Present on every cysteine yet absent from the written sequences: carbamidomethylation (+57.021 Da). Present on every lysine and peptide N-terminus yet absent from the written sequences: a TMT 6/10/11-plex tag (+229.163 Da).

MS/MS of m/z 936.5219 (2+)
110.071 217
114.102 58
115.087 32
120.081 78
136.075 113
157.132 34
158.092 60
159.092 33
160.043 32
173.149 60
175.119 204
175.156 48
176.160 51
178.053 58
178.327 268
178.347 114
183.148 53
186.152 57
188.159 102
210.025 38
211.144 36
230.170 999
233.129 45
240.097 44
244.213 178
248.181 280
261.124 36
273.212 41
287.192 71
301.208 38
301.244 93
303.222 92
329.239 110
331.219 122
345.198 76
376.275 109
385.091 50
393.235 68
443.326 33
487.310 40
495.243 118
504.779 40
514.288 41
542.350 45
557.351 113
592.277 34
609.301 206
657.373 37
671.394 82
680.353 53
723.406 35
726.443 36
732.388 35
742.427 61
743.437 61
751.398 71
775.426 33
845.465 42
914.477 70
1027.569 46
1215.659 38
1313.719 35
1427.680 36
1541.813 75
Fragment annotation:
* 175.119 = y1 +R
* 732.388 = y8
* 845.465 = y9 +L
* 1215.659 = y12 +EQL
* 1541.813 = y15 +PTQ
* 331.219 = b1 +T
* 657.373 = b4 +PTQ
* 914.477 = b6 +EQ
* 1027.569 = b7 +L
* 158.092 = y1-NH3
* 303.222 = a1
* 230.170 = tag ion
Likeliest peptide: TPTQEQLLAAAMAAAR
Conf.: 90%
Chemical formula: C77[13C]4H139N22[15N]O25S
Calculated monoisotopic mass: 1871.0138 Da
Share of listed intensity explained: 32%
Protein: Adipocyte enhancer-binding protein 1 (AEBP1, Q8IUX7)
Measured neutral mass: 1871.029 Da
Residues whose order the peaks leave open: P2-Q4, E5-Q6, A9-A15

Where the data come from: The sample was taken from Homo sapiens. Protease used: trypsin. MS instrument: TripleTOF 5600 | fragmentation: HCD.